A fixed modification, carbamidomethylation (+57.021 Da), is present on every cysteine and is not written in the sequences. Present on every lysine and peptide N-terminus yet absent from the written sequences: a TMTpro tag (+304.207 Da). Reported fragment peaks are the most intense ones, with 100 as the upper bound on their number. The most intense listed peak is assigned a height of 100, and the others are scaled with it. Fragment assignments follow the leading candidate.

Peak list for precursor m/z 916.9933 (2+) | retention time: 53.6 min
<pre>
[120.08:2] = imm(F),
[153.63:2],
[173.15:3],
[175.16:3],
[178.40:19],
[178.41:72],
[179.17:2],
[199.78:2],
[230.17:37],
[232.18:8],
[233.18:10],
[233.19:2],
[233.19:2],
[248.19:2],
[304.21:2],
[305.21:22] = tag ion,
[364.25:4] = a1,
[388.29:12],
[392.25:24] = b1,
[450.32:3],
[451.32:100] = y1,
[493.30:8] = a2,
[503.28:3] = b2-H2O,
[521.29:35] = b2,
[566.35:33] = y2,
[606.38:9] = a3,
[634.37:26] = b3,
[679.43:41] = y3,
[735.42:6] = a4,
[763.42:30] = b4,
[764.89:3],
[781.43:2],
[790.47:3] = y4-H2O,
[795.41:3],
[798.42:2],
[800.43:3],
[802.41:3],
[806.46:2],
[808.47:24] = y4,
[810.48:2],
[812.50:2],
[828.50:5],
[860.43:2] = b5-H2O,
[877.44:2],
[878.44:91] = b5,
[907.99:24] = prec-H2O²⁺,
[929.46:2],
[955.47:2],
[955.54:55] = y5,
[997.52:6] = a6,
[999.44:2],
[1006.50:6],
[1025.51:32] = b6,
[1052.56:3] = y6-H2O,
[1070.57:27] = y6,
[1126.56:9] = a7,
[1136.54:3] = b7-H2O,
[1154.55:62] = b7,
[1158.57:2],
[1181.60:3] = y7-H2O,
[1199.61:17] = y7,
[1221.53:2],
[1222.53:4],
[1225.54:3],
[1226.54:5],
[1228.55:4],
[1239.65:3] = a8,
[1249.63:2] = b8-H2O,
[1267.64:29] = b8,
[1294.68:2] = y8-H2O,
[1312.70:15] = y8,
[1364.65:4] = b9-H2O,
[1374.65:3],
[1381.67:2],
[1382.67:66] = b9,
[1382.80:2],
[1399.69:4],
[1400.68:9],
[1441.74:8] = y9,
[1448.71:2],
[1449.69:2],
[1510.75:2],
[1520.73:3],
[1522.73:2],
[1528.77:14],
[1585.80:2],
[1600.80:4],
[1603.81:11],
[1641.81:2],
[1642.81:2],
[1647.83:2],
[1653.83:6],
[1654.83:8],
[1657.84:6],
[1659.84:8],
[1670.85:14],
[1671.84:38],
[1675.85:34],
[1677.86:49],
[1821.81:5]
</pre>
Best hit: SELEDFELDK (99%)
Modifications: only the fixed ones
Theoretical neutral mass: 1831.9701 Da
Mass error: +1.1 ppm
Explained intensity: 64%
Bonds covered: 9 of 9
Taxon: Homo sapiens
Neutral mass: 1831.972 Da
Order taken from the database: none

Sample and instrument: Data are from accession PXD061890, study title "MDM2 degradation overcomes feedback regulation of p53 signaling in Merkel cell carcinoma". This one is from Homo sapiens. Proteins were cut into peptides with trypsin. Fragmentation by HCD; spectra measured on Orbitrap Fusion Lumos.